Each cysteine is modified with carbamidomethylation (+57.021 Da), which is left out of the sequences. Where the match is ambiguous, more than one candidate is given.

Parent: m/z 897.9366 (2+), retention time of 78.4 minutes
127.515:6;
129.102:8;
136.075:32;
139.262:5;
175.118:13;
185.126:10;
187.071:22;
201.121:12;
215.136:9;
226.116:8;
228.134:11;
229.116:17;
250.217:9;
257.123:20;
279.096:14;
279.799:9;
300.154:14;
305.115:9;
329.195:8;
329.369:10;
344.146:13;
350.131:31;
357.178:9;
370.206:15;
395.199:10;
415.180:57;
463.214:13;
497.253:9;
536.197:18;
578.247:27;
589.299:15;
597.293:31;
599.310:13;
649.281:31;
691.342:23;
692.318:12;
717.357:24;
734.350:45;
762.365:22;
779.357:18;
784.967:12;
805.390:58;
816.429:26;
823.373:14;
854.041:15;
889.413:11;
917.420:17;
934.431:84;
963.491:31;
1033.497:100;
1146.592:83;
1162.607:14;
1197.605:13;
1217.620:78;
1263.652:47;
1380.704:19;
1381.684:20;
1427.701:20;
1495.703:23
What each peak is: 175.118 -> y_1 +R, 395.199 -> y_3 +YG, 597.293 -> y_5 +TT, 734.350 -> y_6 +H, 805.390 -> y_7 +A, 934.431 -> y_8 +E, 1033.497 -> y_9 +V, 1146.592 -> y_10 +L, 1217.620 -> y_11 +A, 1380.704 -> y_12 +Y, 1495.703 -> y_13 +D, 187.071 -> b_2 +AD, 300.154 -> b_3 +I, 415.180 -> b_4 +D, 578.247 -> b_5 +Y, 649.281 -> b_6 +A, 762.365 -> b_7 +L, 917.420 -> y_8-NH3, 889.413 -> precursor-NH3^2, 185.126 -> internal AL, 201.121 -> internal DI-CO, 229.116 -> internal DI, 279.096 -> internal DY, 344.146 -> internal DID, 350.131 -> internal DYA, 463.214 -> internal IDYA, 136.075 -> Imm-Y
Best candidate: ADIDYALVEAHTTYGR (0.99)
PTMs: none; Theoretical neutral mass: 1793.8584 Da; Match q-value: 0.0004

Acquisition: Digested with trypsin. Tandem mass spectra were obtained on Q Exactive by means of HCD fragmentation.